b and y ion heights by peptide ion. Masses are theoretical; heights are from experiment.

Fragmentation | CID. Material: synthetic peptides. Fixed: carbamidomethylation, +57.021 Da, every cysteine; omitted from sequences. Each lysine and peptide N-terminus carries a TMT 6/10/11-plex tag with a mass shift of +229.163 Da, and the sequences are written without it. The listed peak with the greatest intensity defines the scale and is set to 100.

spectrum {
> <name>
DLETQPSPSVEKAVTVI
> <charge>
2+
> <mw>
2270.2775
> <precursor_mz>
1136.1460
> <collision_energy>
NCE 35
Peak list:
1927.09 4 <y16>
1814.01 3 <y15>
1769.97 1 <b12>
1684.97 13 <y14>
1583.92 4 <y13>
1455.86 96 <y12>
1412.71 13 <b11>
1358.81 6 <y11>
1283.67 6 <b10>
1271.78 28 <y10>
1184.60 4 <b9>
1174.72 1 <y9>
1097.57 2 <b8>
1087.69 5 <y8>
1070.60 40 <b16^2>
1021.06 100 <b15^2>
1000.51 23 <b7>
988.62 11 <y7>
970.54 74 <b14^2>
921.01 84 <b13^2>
913.48 6 <b6>
907.51 11 <y15^2>
885.49 45 <b12^2>
859.58 15 <y6>
816.43 96 <b5>
728.43 3 <y12^2>
688.37 24 <b4>
587.87 8 <y9^2>
587.32 39 <b3>
458.28 11 <b2>
345.20 12 <b1>
}

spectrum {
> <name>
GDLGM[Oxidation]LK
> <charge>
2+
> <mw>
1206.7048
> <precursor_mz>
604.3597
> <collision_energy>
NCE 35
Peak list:
806.50 2 <y5>
572.32 100 <b4>
515.30 1 <b3>
402.22 4 <b2>
376.28 1 <y1>
}

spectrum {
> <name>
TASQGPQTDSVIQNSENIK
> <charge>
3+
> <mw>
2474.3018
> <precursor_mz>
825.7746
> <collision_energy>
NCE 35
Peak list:
1542.80 3 <b13>
1475.79 3 <y11>
1414.74 12 <b12>
1301.65 25 <b11>
1202.59 3 <b10>
1174.66 19 <y8>
1115.55 9 <b9>
1061.58 19 <y7>
1037.53 6 <y17^2>
1000.53 9 <b8>
933.52 34 <y6>
929.99 12 <y15^2>
901.48 6 <y14^2>
899.48 16 <b7>
852.95 3 <y13^2>
819.48 28 <y5>
788.92 16 <y12^2>
771.42 6 <b6>
738.40 9 <y11^2>
732.45 19 <y4>
680.89 3 <y10^2>
674.37 16 <b5>
637.37 6 <y9^2>
617.35 16 <b4>
603.40 25 <y3>
587.84 16 <y8^2>
531.29 12 <y7^2>
489.29 25 <b3>
402.26 6 <b2>
376.28 100 <y1>
331.22 6 <b1>
}

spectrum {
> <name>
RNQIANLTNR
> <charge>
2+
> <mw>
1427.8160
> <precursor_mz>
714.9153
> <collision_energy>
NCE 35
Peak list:
1254.71 57 <b9>
1140.67 4 <b8>
1043.56 54 <y9>
1039.62 11 <b7>
929.52 17 <y8>
926.54 15 <b6>
812.49 17 <b5>
801.46 13 <y7>
741.46 13 <b4>
688.37 87 <y6>
628.37 100 <b3>
617.34 15 <y5>
570.84 17 <b8^2>
520.31 11 <b7^2>
503.29 15 <y4>
500.31 17 <b2>
463.77 15 <b6^2>
406.75 4 <b5^2>
401.23 2 <y7^2>
390.21 7 <y3>
386.27 26 <b1>
344.69 30 <y6^2>
309.17 4 <y5^2>
289.16 4 <y2>
}

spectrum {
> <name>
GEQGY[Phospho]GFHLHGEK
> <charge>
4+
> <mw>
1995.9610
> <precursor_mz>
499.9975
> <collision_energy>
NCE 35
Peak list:
1048.43 2 <b7>
901.37 5 <b6>
844.34 6 <b5>
812.48 4 <y5>
727.34 72 <y10^2>
718.32 14 <b10^2>
699.40 56 <y4>
698.83 39 <y9^2>
649.79 6 <b9^2>
601.31 49 <b4>
593.25 13 <b8^2>
577.32 100 <y8^2>
570.93 5 <y12^3>
562.34 38 <y3>
548.81 13 <y7^2>
544.29 38 <b3>
541.24 15 <b12^3>
527.92 5 <y11^3>
505.32 5 <y2>
485.23 55 <y10^3>
479.22 36 <b10^3>
475.27 34 <y6^2>
466.23 32 <y9^3>
416.23 36 <b2>
406.75 19 <y5^2>
385.22 35 <y8^3>
376.28 33 <y1>
366.21 7 <y7^3>
350.20 12 <y4^2>
317.19 12 <y6^3>
287.19 6 <b1>
281.67 4 <y3^2>
233.80 1 <y4^3>
}

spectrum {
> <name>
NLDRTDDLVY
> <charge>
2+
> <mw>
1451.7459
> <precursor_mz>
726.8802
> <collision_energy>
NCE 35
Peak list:
1271.68 2 <b9>
1172.61 6 <b8>
1109.55 3 <y9>
1059.53 3 <b7>
996.46 1 <y8>
944.50 2 <b6>
881.44 16 <y7>
636.34 94 <b9^2>
586.81 44 <b8^2>
572.32 22 <b3>
530.27 100 <b7^2>
472.75 40 <b6^2>
457.30 2 <b2>
415.24 1 <b5^2>
344.21 3 <b1>
}

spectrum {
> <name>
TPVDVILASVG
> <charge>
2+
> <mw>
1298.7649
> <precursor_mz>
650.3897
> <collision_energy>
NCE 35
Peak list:
1038.64 100 <b8>
967.60 50 <b7>
854.52 75 <b6>
559.34 25 <y6>
527.34 50 <b3>
446.26 50 <y5>
428.27 50 <b2>
262.14 25 <y3>
}

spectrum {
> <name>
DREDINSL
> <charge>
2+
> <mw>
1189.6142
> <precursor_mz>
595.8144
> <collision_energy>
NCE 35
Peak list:
972.49 7 <b6>
858.45 6 <b5>
846.43 14 <y7>
745.37 15 <b4>
630.34 2 <b3>
561.29 2 <y5>
530.27 52 <b7^2>
501.30 5 <b2>
486.75 25 <b6^2>
446.26 2 <y4>
429.73 9 <b5^2>
373.19 100 <b4^2>
345.20 13 <b1>
333.18 2 <y3>
219.13 3 <y2>
}

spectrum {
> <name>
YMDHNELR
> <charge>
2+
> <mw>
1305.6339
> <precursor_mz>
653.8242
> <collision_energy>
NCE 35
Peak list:
1132.53 7 <b7>
1019.45 25 <b6>
914.41 6 <y7>
890.40 3 <b5>
783.37 4 <y6>
776.36 4 <b4>
668.35 89 <y5>
639.30 100 <b3>
566.77 11 <b7^2>
531.29 3 <y4>
524.27 4 <b2>
510.23 20 <b6^2>
457.71 1 <y7^2>
445.71 5 <b5^2>
417.25 2 <y3>
393.23 6 <b1>
388.68 2 <b4^2>
288.20 22 <y2>
}

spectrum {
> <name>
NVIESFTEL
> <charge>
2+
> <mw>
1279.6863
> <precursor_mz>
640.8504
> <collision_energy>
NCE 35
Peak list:
1149.60 17 <b8>
1020.56 58 <b7>
919.51 100 <b6>
838.42 8 <y7>
772.44 25 <b5>
725.34 25 <y6>
685.41 67 <b4>
596.29 50 <y5>
556.37 50 <b3>
509.26 17 <y4>
443.28 17 <b2>
362.19 33 <y3>
261.14 17 <y2>
}